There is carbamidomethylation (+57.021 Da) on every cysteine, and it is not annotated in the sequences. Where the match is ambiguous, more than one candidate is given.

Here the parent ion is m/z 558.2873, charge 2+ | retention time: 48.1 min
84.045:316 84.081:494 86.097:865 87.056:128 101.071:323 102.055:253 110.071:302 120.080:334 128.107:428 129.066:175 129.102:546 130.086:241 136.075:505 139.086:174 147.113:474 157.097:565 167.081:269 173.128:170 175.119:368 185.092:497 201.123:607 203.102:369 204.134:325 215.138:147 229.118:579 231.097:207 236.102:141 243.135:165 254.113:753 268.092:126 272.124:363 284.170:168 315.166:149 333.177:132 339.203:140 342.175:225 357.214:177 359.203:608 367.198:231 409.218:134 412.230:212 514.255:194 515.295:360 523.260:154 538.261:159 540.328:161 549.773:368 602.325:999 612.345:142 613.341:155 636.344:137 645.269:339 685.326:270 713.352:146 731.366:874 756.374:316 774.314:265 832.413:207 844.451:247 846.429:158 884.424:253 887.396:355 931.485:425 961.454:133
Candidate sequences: {"(+26.02)-ASSLESGVPSR": 0.85, "something unlisted": 0.15}
Mods: an acetaldehyde adduct on the N-terminus
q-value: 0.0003
Precursor neutral mass: 1114.560 Da
Residues whose order the peaks leave open: A1-S2, G7-V8, P9-S10
Identified fragments: {"175.119": "y1", "359.203": "y3", "515.295": "y5", "602.325": "y6", "731.366": "y7", "844.451": "y8", "931.485": "y9", "185.092": "b2", "272.124": "b3", "514.255": "b5", "342.175": "y3-NH3", "713.352": "y7-H2O", "167.081": "b2-H2O", "254.113": "b3-H2O", "367.198": "b4-H2O", "157.097": "a2", "549.773": "p-NH3^2", "173.128": "int(SL-CO)", "201.123": "int(SL)", "215.138": "int(LE-CO)", "243.135": "int(LE)", "84.045": "imm E-H2O", "86.097": "imm L/I", "102.055": "imm E"}

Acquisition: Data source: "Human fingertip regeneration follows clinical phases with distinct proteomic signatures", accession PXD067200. Sample: Homo sapiens. Sample details: material: wound fluid; clinical group: fingertip amputation wound; treatment: silicone finger cap. Protein cleavage by trypsin. The peptides were measured on Q Exactive HF.